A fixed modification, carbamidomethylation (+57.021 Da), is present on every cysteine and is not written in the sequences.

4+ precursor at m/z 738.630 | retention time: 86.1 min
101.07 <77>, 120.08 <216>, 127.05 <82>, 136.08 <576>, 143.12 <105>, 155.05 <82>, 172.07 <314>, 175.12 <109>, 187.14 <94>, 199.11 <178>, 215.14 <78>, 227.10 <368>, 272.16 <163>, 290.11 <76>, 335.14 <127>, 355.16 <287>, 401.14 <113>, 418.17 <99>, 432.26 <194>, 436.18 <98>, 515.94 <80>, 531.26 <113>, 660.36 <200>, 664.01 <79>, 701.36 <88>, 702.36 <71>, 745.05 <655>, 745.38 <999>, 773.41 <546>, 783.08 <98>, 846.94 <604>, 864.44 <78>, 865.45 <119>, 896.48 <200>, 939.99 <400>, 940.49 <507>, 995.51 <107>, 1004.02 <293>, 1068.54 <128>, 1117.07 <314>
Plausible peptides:
  GNYTLGLPEQSVFPEIRFENIDKER (confidence 99%)
Elemental formula: C132H203N35O42; Explained intensity: 89%; Bonds covered: 12 of 24; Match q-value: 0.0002; Protein: Large ribosomal subunit protein uL5c (AXG93_3256s1100, A0A176VLP2); Protein's organism: Marchantia polymorpha
Fragment assignments:
- 101.07: imm. Q
- 120.08: imm. F
- 136.08: imm. Y
- 155.05: b2-NH3+
- 172.07: b2+
- 175.12: y1+
- 187.14: internal TL-CO
- 199.11: internal PE-CO
- 215.14: internal TL
- 227.10: internal PE
- 272.16: internal TLG
- 335.14: b3+
- 355.16: internal PEQ
- 418.17: b4-H2O+
- 432.26: y3+
- 436.18: b4+
- 515.94: y12+++
- 531.26: b5-H2O+
- 701.36: b7-H2O+
- 745.05: y18+++
- 745.38: y18+++ isotope
- 773.41: y12++
- 846.94: y13++
- 896.48: y14++
- 939.99: y15++
- 940.49: y15++ isotope
- 995.51: y16-NH3++
- 1004.02: y16++
- 1068.54: y17++
- 1117.07: y18++

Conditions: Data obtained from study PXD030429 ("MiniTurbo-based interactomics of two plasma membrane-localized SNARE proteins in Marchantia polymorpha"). Species sampled: Marchantia polymorpha. The digesting enzyme was trypsin. MS2 spectra: HCD, acquired on Q Exactive.